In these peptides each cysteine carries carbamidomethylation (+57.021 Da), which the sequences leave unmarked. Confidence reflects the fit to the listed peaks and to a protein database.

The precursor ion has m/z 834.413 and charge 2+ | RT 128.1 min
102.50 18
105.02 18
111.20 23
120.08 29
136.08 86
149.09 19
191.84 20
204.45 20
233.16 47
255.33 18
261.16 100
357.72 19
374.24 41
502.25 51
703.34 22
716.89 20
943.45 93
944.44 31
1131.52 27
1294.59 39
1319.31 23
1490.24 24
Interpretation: LFLYSTPTGGEPEEK
Posterior probability: 90%
Modifications: none
Elemental formula: C76H114N16O26
Monoisotopic mass: 1666.8090 Da
Explained intensity: 65%
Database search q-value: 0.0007
Protein: Pullulanase (LOC112290645, A0A2K1JMC4)
Labelled peaks: 120.08 is imm(F), 136.08 is imm(Y), 233.16 is a2, 261.16 is b2, 374.24 is b3, 502.25 is y4, 943.45 is y9, 1131.52 is y11, 1294.59 is y12

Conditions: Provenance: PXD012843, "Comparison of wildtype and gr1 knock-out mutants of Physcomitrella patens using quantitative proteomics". Sample organism: Physcomitrium patens. The sample: material: protonema; treatment: high light; time: 1 h; mixed genotypes: wild type background (plastid roGFP2 sensor line) and gr1 knockout. The digest was prepared with trypsin. Recorded with HCD fragmentation (instrument: Q Exactive).